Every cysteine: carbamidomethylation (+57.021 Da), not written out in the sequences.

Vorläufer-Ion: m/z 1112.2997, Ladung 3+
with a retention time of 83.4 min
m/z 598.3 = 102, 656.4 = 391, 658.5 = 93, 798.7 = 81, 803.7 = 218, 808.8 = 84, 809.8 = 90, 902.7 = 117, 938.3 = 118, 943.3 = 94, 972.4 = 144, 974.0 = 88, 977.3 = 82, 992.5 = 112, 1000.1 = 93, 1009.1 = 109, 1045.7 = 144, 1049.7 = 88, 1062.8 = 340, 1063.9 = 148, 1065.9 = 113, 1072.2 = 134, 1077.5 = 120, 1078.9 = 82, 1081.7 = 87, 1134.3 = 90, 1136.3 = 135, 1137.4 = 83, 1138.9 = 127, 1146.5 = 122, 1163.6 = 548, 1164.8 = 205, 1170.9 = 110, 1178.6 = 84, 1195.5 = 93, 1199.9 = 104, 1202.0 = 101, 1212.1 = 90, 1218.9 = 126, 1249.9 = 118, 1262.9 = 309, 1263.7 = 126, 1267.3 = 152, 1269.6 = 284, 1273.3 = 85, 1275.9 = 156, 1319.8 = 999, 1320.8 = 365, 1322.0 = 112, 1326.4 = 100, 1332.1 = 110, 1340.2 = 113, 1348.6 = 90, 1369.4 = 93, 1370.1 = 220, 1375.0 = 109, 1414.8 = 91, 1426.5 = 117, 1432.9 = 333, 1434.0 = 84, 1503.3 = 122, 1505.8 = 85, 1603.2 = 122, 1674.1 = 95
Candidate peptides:
  [Acetyl]-ADKQISLPAKLINGGIAGLIGVTCVFPIDLAK (0.85)
  other (0.15)
Elemental formula: C152H256N38O43S | Calculated monoisotopic mass: 3333.8734 Da | Precursor mass error: +1.2 ppm | Intensity explained: 50% | Bond coverage: 12 of 31 | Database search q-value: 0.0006 | Neutral mass: 3333.877 Da | Residues whose order the peaks leave open: A1-I5, S6-L7, P8-I16, A17-L19, P27-D29, L30-K32
What each peak is: 1319.8 [y12], 1163.6 [y10], 656.4 [y6], 1062.8 [y9], 1432.9 [y13], 1262.9 [y11], 1269.6 [y25^2+], 803.7 [y7], 1063.9 [y9 13C], 1045.7 [y9-NH3], 1263.7 [y11 13C], 1603.2 [y15 or y31-NH3^2+], 1503.3 [b29^2+], 902.7 [y8], 1340.2 [b26^2+], 1009.1 [b20^2+], 598.3 [b5], 1674.1 [y16], 1369.4 [y27^2+], 1414.8 [y13-H2O], 1434.0 [y13 13C], 798.7 [b7]

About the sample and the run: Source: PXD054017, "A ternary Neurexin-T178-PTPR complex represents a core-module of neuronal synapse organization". Species in the dataset: Mus musculus and Rattus norvegicus. Conditions of this sample: material: brain membrane fraction; treatment: affinity purification with anti-RTN4R; method: Orbitrap Elite, CID top10. Proteolytic enzyme: trypsin. Fragment masses are of low resolution, good to about 0.5 m/z.